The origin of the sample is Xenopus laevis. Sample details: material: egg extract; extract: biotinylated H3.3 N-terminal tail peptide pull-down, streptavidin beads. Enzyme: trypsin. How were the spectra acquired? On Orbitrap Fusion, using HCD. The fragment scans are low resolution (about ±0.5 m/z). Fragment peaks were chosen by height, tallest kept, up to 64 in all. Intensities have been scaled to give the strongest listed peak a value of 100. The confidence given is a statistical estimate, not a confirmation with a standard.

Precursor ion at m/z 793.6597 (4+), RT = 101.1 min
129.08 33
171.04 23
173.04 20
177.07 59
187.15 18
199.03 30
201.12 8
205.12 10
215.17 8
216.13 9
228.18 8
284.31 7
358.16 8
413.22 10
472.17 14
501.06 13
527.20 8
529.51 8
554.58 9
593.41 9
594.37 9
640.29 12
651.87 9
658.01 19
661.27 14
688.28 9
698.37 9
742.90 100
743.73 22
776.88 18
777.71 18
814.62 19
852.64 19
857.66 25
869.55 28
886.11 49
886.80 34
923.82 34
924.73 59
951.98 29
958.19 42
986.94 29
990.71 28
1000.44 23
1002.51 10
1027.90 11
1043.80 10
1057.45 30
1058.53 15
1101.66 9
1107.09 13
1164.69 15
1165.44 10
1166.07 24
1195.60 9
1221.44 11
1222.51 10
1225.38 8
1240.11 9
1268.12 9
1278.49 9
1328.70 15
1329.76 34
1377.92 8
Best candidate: GFPTITNLDEIKEWLNDKGPIENIQMR
Match confidence: very strong, 99%
Mass error: +0.8 ppm
Bond coverage: 14 of 26
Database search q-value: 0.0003
Neutral mass: 3170.610 Da
Residues the ladder does not order: G1-F2, P3-T4, E10-I11, W14-D17, P20-E22, N23-R27
Assigned peaks:
177.07: a(2)
886.11: y(22) 3+
1329.76: b(12)
923.82: y(23) 3+
1057.45: y(9)
857.66: y(14) 2+
1000.44: y(8)
852.64: y(21) 3+
658.01: y(16) 3+
814.62: y(20) 3+ or b(14)-NH3 2+
776.88: y(19) 3+
187.15: b(2)-H2O
1058.53: y(9) 13C
1328.70: y(22) 2+
1164.69: y(19) 2+
661.27: y(5)
1107.09: y(18) 2+
1221.44: y(20) 2+
205.12: b(2)
593.41: y(10) 2+
1278.49: y(21) 2+
529.51: y(9) 2+
284.31: b(3)-H2O